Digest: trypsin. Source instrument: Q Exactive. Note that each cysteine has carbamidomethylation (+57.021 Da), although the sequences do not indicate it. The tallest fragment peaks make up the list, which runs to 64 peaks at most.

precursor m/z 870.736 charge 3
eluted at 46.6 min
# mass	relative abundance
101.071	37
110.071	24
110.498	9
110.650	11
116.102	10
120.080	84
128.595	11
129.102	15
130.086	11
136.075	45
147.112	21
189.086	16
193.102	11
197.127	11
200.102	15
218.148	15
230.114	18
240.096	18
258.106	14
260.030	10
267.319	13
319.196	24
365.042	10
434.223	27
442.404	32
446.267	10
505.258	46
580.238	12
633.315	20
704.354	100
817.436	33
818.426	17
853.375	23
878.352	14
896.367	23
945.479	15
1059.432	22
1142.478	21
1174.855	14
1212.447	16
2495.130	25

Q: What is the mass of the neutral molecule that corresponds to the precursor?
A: From (m/z − 1.00728) × 3 we get 2609.186 Da.

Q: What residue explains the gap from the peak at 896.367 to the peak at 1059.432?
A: Taking the difference yields 163.065, in agreement with tyrosine (Y), residue mass 163.063.

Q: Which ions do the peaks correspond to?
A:
y1 147.112
y2 218.148
y3 319.196
y4 434.223
y5 505.258
y6 633.315
y7 704.354
y8 817.436
y22 2495.130
b5 580.238
b8 896.367
b9 1059.432
y1-H2O 129.102
y1-NH3 130.086
b8-H2O 878.352
b10-H2O 1142.478
a2 189.086
int. AQ 200.102
int. TQ 230.114
int. QE-H2O 240.096
int. QE 258.106
immonium Q 101.071
immonium H 110.071
immonium F 120.080
immonium Y 136.075

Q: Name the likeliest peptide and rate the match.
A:
  DTPEHSTQYTFTQEQIAQADTAK [0.99]